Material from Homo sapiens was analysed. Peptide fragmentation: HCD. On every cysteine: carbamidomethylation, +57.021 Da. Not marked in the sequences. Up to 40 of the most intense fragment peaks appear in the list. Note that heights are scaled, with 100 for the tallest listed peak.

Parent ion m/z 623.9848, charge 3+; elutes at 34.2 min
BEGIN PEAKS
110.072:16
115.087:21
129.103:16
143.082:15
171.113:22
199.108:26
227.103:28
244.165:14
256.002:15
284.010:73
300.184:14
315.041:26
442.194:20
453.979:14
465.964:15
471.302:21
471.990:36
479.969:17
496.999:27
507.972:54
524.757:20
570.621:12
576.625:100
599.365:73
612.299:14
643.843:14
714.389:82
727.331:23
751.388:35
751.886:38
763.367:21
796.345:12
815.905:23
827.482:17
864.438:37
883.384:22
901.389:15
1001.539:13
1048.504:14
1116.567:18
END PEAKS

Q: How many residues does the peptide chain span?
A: The peptide is 19 residues long.

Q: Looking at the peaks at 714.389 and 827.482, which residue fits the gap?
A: For a gap of 113.093, the match is leucine or isoleucine (L/I), with residue mass 113.084.

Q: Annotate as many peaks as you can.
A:
y(2)	244.165
y(4)	471.302
y(6)	599.365
y(6)++	300.184
y(7)	714.389
y(8)	827.482
y(10)	1001.539
y(11)	1116.567
y(13)++	643.843
y(15)++	751.388
y(16)++	815.905
y(17)++	864.438
y(17)+++	576.625
b(2)	143.082
y(1)-H2O	129.103
a(2)	115.087
internal-PESQ	442.194
internal-PESQGL	612.299
y(15)++ isotope	751.886

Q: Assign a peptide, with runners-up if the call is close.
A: AAPESQGLDSSLDGAARPK
Assignment confidence: 0.99